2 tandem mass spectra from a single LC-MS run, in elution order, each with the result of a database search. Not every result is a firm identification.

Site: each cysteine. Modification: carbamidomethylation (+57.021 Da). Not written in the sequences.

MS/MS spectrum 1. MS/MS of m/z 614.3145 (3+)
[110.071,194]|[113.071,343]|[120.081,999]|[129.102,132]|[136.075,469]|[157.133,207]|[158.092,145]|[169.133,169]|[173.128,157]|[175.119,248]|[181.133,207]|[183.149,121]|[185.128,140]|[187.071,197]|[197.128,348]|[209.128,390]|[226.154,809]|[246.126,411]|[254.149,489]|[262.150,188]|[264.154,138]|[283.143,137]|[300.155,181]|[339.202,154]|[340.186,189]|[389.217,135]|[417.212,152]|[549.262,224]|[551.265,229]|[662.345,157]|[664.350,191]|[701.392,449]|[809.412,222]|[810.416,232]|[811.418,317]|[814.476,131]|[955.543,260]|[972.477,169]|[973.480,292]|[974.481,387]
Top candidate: EEALATVPGGTNIPETNK
Conf.: 20%
Lower-ranked matches: KRM[Oxidation]EIVEEFNSLSNK at M+1, probability 10%; another sequence or form, probability 70%
More than one sequence is compatible with the scan.
Observed mass: 1839.922 Da
Assignments (best match): 129.102 y(1)-H2O, 246.126 y(4)++, 664.350 y(13)++, 701.392 y(6), 811.418 b(8), 973.480 y(9)

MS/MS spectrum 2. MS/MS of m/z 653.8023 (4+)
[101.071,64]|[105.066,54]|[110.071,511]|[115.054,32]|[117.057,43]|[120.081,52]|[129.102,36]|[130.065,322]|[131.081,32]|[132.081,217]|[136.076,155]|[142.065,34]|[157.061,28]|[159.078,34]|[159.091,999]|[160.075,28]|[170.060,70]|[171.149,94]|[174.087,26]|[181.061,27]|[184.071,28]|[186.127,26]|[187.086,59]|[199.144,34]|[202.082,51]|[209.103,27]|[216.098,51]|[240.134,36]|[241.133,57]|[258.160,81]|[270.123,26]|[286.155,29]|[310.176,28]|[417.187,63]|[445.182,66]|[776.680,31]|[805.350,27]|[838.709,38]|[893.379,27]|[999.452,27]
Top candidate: unidentified
Observed mass: 2611.180 Da

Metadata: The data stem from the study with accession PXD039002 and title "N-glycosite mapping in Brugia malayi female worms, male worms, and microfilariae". The sample was prepared from Brugia malayi. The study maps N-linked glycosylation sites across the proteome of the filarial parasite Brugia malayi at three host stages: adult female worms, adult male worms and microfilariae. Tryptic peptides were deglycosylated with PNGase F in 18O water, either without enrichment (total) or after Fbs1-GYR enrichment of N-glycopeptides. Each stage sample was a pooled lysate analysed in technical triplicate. Conditions of this sample: material: microfilariae; time: microfilariae; treatment: PNGase F deglycosylation in 18O water; extract: total tryptic peptides (no enrichment). Peptides were generated by digestion with trypsin. Recorded with HCD fragmentation (instrument: Q Exactive).